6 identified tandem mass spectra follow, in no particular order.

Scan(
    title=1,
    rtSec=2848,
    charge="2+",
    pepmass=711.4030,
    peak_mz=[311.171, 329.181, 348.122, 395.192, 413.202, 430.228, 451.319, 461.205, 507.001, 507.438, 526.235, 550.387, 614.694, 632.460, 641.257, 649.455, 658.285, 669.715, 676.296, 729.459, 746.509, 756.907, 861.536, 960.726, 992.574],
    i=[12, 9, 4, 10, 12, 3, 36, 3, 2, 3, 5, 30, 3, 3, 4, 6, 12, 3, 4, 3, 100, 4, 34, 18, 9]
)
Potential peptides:
- QSLTMDPVVK[+304.2071] (99%)
PTMs: a TMTpro tag on K10
Monoisotopic mass: 1420.7920 Da
Explained intensity: 83%
Protein: Heat shock 70 kDa protein 4 (HSPA4, P34932)
Assigned peaks: b3-H2O+ at 311.171, b3+ at 329.181, int TMD at 348.122, b4-NH3+ at 413.202, b4+ at 430.228, y1+ at 451.319, int LTMD at 461.205, y2+ at 550.387, y3+ at 649.455, b6-H2O+ at 658.285, b6+ at 676.296, y4+ at 746.509, y5+ at 861.536, y6+ at 992.574

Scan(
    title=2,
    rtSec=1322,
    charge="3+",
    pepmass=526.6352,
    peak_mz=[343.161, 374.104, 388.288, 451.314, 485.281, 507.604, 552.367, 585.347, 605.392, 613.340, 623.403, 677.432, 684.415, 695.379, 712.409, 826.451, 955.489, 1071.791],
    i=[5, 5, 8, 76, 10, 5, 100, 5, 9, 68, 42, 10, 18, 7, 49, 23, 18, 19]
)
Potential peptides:
- VRQTQVNEATK[+304.2071] (99%)
PTMs: a TMTpro tag on K11
Monoisotopic mass: 1576.8858 Da
Explained intensity: 90%
Protein: U4/U6 small nuclear ribonucleoprotein Prp31 (PRPF31, Q8WWY3)
Assigned peaks: int VNE at 343.161, y1+ at 451.314, b4+ at 485.281, y2+ at 552.367, a5+ at 585.347, y3-H2O+ at 605.392, b5+ at 613.340, y3+ at 623.403, a6+ at 684.415, b6-NH3+ at 695.379, b6+ at 712.409, b7+ at 826.451, b8+ at 955.489

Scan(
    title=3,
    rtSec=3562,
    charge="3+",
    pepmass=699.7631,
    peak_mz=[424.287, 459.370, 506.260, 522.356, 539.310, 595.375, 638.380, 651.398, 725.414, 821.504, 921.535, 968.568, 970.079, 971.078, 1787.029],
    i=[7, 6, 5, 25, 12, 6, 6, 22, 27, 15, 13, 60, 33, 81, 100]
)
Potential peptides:
- [+304.2071]-FSVSPVVRVAVEAK[+304.2071] as its M+1 isotope (99%)
PTMs: a TMTpro tag on the N-terminus and a TMTpro tag on K14
Monoisotopic mass: 2095.2651 Da
Explained intensity: 30%
Protein: Elongation factor 2 (EEF2, P13639)
Assigned peaks: a1+ at 424.287, y2+ at 522.356, b2+ at 539.310, b3+ at 638.380, y3+ at 651.398, b4+ at 725.414, y5+ at 821.504, b6+ at 921.535

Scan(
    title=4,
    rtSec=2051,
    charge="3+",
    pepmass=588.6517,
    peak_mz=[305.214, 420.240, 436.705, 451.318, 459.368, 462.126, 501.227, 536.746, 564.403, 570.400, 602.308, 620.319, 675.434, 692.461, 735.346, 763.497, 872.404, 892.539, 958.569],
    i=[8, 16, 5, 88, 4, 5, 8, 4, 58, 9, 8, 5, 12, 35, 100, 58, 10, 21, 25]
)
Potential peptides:
- [+304.2071]-DAEN[+0.9840]HEAQLK[+304.2071] (99%)
PTMs: a TMTpro tag on the N-terminus, deamidation on N4 and a TMTpro tag on K10
Monoisotopic mass: 1762.9347 Da
Explained intensity: 91%
Protein: Nuclear migration protein nudC (NUDC, Q9Y266)
Assigned peaks: whole tag at 305.214, b1+ at 420.240, b5++ at 436.705, y1+ at 451.318, b6++ at 501.227, b7++ at 536.746, y2+ at 564.403, b3-H2O+ at 602.308, b3+ at 620.319, y3-NH3+ at 675.434, y3+ at 692.461, b4+ at 735.346, y4+ at 763.497, b5+ at 872.404, y5+ at 892.539

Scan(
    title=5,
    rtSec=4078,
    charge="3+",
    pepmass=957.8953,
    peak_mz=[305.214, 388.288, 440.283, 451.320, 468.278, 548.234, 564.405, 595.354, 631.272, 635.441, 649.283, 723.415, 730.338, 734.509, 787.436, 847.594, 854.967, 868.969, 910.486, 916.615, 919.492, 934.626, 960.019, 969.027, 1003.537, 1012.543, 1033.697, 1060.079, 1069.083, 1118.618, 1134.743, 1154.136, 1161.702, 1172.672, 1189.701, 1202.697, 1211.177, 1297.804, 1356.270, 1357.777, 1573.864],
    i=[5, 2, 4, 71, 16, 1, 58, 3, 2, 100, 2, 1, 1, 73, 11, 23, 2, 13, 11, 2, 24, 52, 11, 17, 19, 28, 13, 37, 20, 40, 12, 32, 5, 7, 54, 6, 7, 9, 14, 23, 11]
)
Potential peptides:
- [+304.2071]-YPLRNLQPASEYTVSLVAIK[+304.2071] as its M+1 isotope (99%)
PTMs: a TMTpro tag on the N-terminus and a TMTpro tag on K20
Monoisotopic mass: 2869.6563 Da
Explained intensity: 93%
Protein: Fibronectin (FN1, P02751)
Assigned peaks: whole tag at 305.214, a1+ at 440.283, y1+ at 451.320, b1+ at 468.278, int PASEY at 548.234, y2+ at 564.405, b7++ at 595.354, y3+ at 635.441, int PASEYT at 649.283, y4+ at 734.509, b11++ at 787.436, y5+ at 847.594, b12++ at 868.969, b13-H2O++ at 910.486, y6-H2O+ at 916.615, b13++ at 919.492, y6+ at 934.626, b14-H2O++ at 960.019, b14++ at 969.027, b15-H2O++ at 1003.537, b15++ at 1012.543, y7+ at 1033.697, b16-H2O++ at 1060.079, b16++ at 1069.083, b17++ at 1118.618, y8+ at 1134.743, b18++ at 1154.136, a7+ at 1161.702, b7-NH3+ at 1172.672, b7+ at 1189.701, y9+ at 1297.804, b11+ at 1573.864

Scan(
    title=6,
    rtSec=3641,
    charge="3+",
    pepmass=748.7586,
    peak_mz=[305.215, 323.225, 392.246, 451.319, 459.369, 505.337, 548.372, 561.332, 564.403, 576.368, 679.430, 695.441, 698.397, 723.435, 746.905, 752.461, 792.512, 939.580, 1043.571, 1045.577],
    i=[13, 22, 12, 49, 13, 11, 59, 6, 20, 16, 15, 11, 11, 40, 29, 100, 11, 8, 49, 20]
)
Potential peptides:
- [+304.2071]-SIAFPSIGSGRN[+0.9840]GFPK[+304.2071] (90%)
PTMs: a TMTpro tag on the N-terminus, deamidation on N12 and a TMTpro tag on K16
Monoisotopic mass: 2243.2559 Da
Explained intensity: 64%
Protein: Core histone macro-H2A.1 (MACROH2A1, O75367)
Assigned peaks: whole tag at 305.215, b1+ at 392.246, y1+ at 451.319, y2+ at 548.372, b3+ at 576.368, y3+ at 695.441, b4+ at 723.435, b12++ at 746.905, y4+ at 752.461

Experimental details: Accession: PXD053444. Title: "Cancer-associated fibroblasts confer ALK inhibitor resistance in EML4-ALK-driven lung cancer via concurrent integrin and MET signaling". The sample analysed here came from Homo sapiens. Digestion enzyme: trypsin. Analysis was carried out on Q Exactive.